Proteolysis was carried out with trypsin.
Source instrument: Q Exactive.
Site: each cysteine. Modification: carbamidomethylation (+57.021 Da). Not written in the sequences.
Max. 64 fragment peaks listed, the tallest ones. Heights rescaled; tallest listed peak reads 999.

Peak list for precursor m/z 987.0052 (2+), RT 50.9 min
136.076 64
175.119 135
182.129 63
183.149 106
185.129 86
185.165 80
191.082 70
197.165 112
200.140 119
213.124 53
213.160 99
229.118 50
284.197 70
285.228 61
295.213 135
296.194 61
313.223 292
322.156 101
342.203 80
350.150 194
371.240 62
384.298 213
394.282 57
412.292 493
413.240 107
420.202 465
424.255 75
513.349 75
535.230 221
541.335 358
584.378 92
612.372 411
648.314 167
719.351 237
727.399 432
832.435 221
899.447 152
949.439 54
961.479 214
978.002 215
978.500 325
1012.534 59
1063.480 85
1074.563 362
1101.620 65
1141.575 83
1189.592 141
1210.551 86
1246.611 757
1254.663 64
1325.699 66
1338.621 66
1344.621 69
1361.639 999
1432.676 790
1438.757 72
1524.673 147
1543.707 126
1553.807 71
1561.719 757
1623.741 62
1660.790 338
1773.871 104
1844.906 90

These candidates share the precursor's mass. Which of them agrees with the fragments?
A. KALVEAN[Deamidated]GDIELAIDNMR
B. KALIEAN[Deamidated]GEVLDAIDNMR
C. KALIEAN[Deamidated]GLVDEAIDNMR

A, peptide KALVEAN[Deamidated]GDIELAIDNMR. Number of matched b and y ions: 28 for A, 14 for B and 14 for C.

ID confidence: 99%
Assignments: y12 at 1361.639, y13 at 1432.676, y11 at 1246.611, y14 at 1561.719, b4 at 412.292, y3 at 420.202, b7 at 727.399, b6 at 612.372, y9 at 1074.563, b5 at 541.335, y15 at 1660.790, parent-NH3^2 at 978.500, b3 at 313.223, y6 at 719.351, y4 at 535.230, y7 at 832.435, parent-H2O^2 at 978.002, y8 at 961.479, a4 at 384.298, y5 at 648.314, b9 at 899.447, y10 at 1189.592, b3-H2O at 295.213, y1 at 175.119, y14-H2O at 1543.707, b2 at 200.140, internal ALVE at 413.240, y16 at 1773.871, internal LV at 213.160, a6 at 584.378, y17 at 1844.906, internal AL at 185.129, b11 at 1141.575, internal LV-CO at 185.165, internal LVE at 342.203, b15 at 1553.807, internal ALV at 284.197, y12-NH3 at 1344.621, b13 at 1325.699, b12 at 1254.663, b2-H2O at 182.129, b3-NH3 at 296.194, a3 at 285.228, b10 at 1012.534, b4-H2O at 394.282, internal VE at 229.118